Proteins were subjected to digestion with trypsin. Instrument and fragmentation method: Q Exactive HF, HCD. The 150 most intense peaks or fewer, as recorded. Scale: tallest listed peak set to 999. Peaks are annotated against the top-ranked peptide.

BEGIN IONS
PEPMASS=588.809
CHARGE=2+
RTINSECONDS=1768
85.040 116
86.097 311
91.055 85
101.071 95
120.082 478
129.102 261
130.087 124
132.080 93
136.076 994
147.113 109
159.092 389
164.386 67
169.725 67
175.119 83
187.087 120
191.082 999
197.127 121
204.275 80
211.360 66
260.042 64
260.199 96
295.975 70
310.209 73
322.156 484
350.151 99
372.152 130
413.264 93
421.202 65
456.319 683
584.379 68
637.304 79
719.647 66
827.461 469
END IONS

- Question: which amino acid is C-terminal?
  K = lysine.

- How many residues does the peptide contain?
  9 residues in total.

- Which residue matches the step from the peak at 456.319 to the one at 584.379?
  The residue matching the gap of 128.060 is glutamine (Q), residue mass 128.059.

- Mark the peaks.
  imm(L/I) (86.10) | imm(Q) (101.07) | y_1-H2O (129.10) | y_1-NH3 (130.09) | imm(Y) (136.08) | y_1 (147.11) | imm(W) (159.09) | int PV (197.13) | y_2 (260.20) | a_2 (322.16) | b_2 (350.15) | int NEQ (372.15) | y_4 (456.32) | y_5 (584.38) | y_7 (827.46)

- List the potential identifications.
  YWNEQPVLK (prob. 99%)

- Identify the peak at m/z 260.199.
  The m/z 260.199 peak is y_2, meaning the last 2 residues (LK), charge 1+.